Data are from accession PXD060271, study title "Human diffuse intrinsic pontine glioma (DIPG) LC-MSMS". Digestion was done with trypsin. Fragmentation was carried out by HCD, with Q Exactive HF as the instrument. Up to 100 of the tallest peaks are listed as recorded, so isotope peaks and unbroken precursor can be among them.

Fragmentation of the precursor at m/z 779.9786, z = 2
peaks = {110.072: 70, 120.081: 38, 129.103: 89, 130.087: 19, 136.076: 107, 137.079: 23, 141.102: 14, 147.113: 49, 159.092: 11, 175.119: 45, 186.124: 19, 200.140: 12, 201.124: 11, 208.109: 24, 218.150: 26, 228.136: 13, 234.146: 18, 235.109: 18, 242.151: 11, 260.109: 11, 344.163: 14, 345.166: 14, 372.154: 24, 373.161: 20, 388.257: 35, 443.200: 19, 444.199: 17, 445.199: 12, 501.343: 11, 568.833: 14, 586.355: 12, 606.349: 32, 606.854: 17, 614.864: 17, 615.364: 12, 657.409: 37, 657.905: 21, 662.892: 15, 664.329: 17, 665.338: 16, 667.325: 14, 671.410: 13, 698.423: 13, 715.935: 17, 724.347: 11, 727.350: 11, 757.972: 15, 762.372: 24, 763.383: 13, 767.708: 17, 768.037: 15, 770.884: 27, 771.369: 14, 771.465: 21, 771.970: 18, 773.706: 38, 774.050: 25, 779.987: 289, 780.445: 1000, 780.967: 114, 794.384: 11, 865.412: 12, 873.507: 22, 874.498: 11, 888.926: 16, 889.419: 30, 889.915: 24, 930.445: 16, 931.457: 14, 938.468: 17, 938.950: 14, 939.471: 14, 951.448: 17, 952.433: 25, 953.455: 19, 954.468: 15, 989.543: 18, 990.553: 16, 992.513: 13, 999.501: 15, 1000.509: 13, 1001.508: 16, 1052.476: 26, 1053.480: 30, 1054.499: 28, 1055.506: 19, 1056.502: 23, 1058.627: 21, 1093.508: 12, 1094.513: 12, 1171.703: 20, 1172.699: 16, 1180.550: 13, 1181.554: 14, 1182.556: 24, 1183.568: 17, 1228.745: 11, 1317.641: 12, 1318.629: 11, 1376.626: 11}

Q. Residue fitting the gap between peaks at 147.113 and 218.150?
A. It works out to 71.037, which fits alanine (A) (residue mass 71.037).

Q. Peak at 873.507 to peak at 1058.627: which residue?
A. The observed gap, 185.120, agrees with the residue mass of lysine (K) with carbamidomethylation, 185.116.

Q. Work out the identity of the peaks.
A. 147.113 -> y1, 218.150 -> y2, 388.257 -> y4, 501.343 -> y5, 873.507 -> b7, 1058.627 -> b8, 1171.703 -> b9, 586.355 -> b9^2, 1228.745 -> b10, 614.864 -> b10^2, 671.410 -> b11^2, 129.103 -> y1-H2O, 130.087 -> y1-NH3, 200.140 -> y2-H2O, 201.124 -> y2-NH3, 606.349 -> b10-NH3^2, 662.892 -> b11-NH3^2, 698.423 -> b12-NH3^2, 771.465 -> precursor-NH3^2, 242.151 -> internal GLA, 120.081 -> immonium F, 606.854 -> b10-NH3^2 iso1, 615.364 -> b10^2 iso1, 771.970 -> precursor-NH3^2 iso1, 1172.699 -> b9 iso1

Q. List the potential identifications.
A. RLQTQVFK(cam)LGLAK (90%)

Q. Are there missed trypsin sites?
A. The missed-cleavage count is 1, with no cut after R1.